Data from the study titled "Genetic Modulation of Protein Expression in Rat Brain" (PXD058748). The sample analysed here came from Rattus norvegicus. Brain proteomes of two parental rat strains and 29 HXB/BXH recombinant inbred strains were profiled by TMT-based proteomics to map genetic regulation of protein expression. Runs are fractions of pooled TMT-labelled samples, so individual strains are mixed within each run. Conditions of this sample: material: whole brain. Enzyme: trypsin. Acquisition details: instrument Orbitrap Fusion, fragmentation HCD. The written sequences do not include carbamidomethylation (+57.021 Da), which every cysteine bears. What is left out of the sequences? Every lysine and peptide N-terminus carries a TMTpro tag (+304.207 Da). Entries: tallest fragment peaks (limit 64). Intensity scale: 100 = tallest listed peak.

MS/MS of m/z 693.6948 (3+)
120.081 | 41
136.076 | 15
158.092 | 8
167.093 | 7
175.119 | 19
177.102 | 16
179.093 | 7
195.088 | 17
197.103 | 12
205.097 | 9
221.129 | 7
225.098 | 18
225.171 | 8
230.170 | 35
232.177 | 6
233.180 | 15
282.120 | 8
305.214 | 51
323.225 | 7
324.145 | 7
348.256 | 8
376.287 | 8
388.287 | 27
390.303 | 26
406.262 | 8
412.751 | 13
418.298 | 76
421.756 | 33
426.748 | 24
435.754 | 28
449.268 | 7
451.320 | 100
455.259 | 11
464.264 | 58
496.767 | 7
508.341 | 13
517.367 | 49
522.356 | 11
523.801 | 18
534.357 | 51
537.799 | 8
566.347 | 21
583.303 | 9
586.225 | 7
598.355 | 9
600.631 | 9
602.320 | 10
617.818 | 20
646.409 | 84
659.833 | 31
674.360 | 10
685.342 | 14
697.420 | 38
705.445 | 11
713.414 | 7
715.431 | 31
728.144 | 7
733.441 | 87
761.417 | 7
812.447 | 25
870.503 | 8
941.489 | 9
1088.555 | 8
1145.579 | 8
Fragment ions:
120.081 immonium F
136.076 immonium Y
167.093 int(HG-CO)
177.102 int(GF-CO)
195.088 int(HG)
197.103 int(SH-CO)
205.097 int(GF)
225.098 int(SH)
282.120 int(SHG)
305.214 whole tag
390.303 a1
418.298 b1
426.748 b5-H2O^2
435.754 b5^2
451.320 y1
455.259 b6-H2O^2
464.264 b6^2
517.367 b2
534.357 y2-CH4SO
537.799 b7^2
598.355 y2
602.320 b8^2
646.409 b3
659.833 b9^2
697.420 y3-CH4SO
705.445 a4
715.431 b4-H2O
733.441 b4
761.417 y3
812.447 y4-CH4SO
870.503 b5
941.489 y5-CH4SO
1088.555 y6-CH4SO
1145.579 y7-CH4SO
First choice: LVESHGFEDYM(ox)K (very high, 99%)
PTMs: oxidation on M11
Calculated monoisotopic mass: 2078.0640 Da
Intensity explained: 72%
Neutral mass: 2078.063 Da